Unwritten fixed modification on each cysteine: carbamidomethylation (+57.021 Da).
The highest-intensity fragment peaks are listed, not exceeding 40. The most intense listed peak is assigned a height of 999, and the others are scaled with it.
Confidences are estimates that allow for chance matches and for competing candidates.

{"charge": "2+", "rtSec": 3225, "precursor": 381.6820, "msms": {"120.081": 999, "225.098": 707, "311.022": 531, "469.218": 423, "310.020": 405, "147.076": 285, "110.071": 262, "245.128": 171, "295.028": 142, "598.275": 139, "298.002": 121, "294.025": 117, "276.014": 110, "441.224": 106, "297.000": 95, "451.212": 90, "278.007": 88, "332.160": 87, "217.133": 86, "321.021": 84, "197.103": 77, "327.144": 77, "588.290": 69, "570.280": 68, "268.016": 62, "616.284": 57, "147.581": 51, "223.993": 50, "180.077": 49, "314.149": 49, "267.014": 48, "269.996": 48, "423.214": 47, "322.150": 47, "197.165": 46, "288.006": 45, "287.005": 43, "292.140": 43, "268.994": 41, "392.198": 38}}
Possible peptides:
#1 HSPFFAG, probability 80%
Neutral mass: 761.349 Da
Peak identities: imm H 110.071 | imm F 120.081 | y2 147.076 | a2 197.103 | PF-CO internal 217.133 | b2 225.098 | PF internal 245.128 | SPF-H2O internal 314.149 | b3 322.150 | SPF internal 332.160 | PFF internal 392.198 | a4 441.224 | b4-H2O 451.212 | b4 469.218 | a5 588.290 | b5-H2O 598.275 | b5 616.284

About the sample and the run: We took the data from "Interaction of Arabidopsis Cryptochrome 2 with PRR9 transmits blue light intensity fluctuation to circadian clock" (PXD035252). Organism: Arabidopsis thaliana. Proteins were subjected to digestion with trypsin. Which instrument and fragmentation? Orbitrap Fusion Lumos and HCD.